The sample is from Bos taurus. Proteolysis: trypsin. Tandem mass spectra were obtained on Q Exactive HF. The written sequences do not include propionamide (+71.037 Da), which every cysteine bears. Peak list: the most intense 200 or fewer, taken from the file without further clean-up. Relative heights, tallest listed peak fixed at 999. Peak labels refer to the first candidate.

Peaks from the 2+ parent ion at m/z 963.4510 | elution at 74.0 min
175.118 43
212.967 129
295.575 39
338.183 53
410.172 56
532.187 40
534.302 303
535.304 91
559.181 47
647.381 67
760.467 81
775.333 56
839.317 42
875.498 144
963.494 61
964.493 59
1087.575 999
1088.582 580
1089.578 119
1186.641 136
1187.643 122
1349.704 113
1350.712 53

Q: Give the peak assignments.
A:
- 175.118: y1
- 338.183: y2
- 534.302: y4
- 647.381: y5
- 760.467: y6
- 875.498: y7
- 1087.575: y9
- 1186.641: y10
- 1349.704: y11
- 839.317: b8
- 559.181: b6-18
- 410.172: M[Oxidation]YV internal
- 535.304: y4 isotope
- 1088.582: y9 isotope
- 1089.578: y9 2nd isotope
- 1187.643: y10 isotope
- 1350.712: y11 isotope

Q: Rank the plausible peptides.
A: DGEGAM[Oxidation]YVPDDLLPVYR [99%]